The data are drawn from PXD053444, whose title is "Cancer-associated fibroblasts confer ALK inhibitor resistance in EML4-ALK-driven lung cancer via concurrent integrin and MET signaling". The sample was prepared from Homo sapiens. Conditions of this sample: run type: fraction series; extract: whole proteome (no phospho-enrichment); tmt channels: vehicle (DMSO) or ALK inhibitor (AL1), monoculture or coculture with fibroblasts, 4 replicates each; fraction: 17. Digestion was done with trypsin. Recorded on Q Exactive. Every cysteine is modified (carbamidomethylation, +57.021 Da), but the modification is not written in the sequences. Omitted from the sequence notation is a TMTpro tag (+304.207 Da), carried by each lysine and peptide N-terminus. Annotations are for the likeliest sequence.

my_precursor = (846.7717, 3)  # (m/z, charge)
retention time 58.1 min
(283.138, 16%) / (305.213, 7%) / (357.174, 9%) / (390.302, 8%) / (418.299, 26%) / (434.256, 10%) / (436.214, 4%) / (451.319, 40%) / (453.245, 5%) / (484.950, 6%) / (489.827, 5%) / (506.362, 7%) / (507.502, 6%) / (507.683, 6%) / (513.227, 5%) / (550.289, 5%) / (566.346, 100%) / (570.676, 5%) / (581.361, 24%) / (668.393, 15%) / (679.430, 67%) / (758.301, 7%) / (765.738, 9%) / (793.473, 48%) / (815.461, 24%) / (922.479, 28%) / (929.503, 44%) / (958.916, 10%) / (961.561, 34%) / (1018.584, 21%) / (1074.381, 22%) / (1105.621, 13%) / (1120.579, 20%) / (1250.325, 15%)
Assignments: internal PAN at 283.14, cleaved tag at 305.21, a1 at 390.30, b1 at 418.30, y1 at 451.32, y2 at 566.35, b2 at 581.36, b3 at 668.39, y3 at 679.43, y4 at 793.47, b4 at 815.46, b5 at 929.50, y6 at 961.56, y7 at 1018.58, y8 at 1105.62
Suggested sequence: IYSFNSTNDSSGPANLDK (confidence 99%)
Explained intensity: 72%
Cleavages seen: 12 of 17
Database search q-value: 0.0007
From protein: ATP-dependent RNA helicase DHX29 (DHX29, Q7Z478)
Location: 66-83
Taxon: Homo sapiens
Order not shown by the fragments: S6-S10, P13-A14